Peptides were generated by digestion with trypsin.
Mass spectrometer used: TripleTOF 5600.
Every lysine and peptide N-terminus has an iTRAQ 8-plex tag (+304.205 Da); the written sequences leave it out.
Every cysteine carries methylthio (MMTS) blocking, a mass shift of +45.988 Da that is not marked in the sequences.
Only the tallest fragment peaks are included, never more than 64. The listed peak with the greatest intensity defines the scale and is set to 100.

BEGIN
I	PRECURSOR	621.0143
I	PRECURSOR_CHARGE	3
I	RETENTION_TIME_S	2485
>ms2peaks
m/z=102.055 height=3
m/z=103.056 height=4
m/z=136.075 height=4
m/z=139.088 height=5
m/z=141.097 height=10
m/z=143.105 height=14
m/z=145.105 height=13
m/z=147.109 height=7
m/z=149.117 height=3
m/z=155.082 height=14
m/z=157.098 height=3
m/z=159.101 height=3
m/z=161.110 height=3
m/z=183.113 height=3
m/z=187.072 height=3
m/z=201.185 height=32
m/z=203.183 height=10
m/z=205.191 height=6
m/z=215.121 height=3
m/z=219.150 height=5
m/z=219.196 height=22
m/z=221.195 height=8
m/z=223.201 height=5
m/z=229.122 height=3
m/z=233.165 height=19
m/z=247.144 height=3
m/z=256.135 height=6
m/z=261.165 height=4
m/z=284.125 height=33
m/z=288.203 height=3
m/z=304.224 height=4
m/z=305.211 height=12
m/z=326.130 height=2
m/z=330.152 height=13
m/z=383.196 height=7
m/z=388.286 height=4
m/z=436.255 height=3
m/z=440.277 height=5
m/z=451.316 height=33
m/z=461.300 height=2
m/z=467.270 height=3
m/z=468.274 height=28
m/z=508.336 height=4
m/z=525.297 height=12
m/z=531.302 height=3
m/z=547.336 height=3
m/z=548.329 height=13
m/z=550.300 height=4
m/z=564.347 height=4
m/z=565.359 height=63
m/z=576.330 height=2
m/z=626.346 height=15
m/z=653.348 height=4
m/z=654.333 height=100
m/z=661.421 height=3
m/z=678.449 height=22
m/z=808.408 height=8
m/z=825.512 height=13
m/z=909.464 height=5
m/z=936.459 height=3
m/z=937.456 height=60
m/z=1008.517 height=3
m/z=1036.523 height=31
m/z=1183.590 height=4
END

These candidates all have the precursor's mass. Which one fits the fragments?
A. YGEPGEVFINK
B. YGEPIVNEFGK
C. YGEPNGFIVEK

Answer: A
Count of matched b and y ions: 11 for A, 5 for B and 4 for C.

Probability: 0.99
Marked peaks:
mz,ion
102.055,E immonium
136.075,Y immonium
155.082,internal PG
187.072,internal GE
219.150,internal VF-CO
247.144,internal VF
284.125,internal GEP
305.211,intact tag
440.277,a1
451.316,y1
468.274,b1
525.297,b2
548.329,y2-NH3
565.359,y2
626.346,a3
654.333,b3
661.421,y3-NH3
678.449,y3
808.408,b5
825.512,y4
909.464,a6
937.456,b6
1036.523,b7
1183.590,b8